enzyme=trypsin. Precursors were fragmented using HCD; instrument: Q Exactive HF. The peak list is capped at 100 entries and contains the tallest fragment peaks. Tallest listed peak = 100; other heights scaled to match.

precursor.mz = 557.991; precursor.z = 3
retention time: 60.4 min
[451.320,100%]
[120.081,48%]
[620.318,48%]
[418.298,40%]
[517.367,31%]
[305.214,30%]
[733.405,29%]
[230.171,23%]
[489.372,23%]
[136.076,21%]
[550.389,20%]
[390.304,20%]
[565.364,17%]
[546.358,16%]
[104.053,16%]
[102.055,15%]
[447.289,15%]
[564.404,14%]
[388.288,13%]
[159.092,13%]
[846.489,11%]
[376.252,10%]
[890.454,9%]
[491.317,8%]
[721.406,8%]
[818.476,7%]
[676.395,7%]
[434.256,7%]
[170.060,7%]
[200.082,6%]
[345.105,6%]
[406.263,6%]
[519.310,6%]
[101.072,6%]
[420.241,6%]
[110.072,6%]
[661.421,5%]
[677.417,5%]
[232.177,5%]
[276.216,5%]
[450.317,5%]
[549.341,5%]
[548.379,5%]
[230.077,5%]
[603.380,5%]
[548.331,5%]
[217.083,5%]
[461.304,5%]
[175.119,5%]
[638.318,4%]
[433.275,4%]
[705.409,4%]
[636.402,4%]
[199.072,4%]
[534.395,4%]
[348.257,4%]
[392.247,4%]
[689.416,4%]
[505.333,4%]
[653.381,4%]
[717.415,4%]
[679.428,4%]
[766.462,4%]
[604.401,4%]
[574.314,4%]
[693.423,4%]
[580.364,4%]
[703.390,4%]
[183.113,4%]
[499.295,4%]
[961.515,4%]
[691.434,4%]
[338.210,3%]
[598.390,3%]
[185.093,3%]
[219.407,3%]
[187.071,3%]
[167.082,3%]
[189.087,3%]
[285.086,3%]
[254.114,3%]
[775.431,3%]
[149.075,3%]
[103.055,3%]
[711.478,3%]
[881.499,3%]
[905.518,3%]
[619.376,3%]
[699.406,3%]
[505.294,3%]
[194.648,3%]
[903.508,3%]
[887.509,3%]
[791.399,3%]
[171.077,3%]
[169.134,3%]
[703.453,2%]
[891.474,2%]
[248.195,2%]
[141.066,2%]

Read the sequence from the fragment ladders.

With m/z 557.991 and charge 3+, the precursor has a neutral mass of 1670.951 Da.

y series, read from the C-terminus, beginning at water plus a proton (19.018):
y1 451.320: +432.302 = K(+304.21)
y2 564.404: +113.084 = L/I
y3 711.478: +147.074 = F
Beyond the last y ion, up to the whole peptide (MH+): 960.48 = unidentified residues

b ions in order from the N-terminus, measured from a proton (1.007):
b1 376.252: +375.245 = A with the terminal +304.21
b2 447.289: +71.037 = A
b3 546.358: +99.069 = V
b4 603.380: +57.022 = G
b6 775.431: +172.051 = perhaps D + G (order unknown)
b7 890.454: +115.023 = D

b 890.454 plus y 711.478 differs from the neutral mass plus two protons by 71.03 = A

Combined: [TMTpro]-AAVG[172.051 Da]DAFLK[TMTpro]. These steps give only the mass of each gap. L = Leu or Ile.

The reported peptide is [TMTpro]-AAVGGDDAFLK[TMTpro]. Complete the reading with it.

- GD: calculated 172.048, observed 172.051
Total: 1670.949 Da calculated, 1670.951 Da from the precursor.

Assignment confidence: firm
Peaks accounted for:
- y1, 451.320
- y2, 564.404
- y3, 711.478
- b1, 376.252
- b2, 447.289
- b3, 546.358
- b4, 603.380
- b6, 775.431
- b7, 890.454
- a1, 348.257
- GGD internal, 230.077
- GGDD internal, 345.105
- immonium F, 120.081
- whole tag, 305.214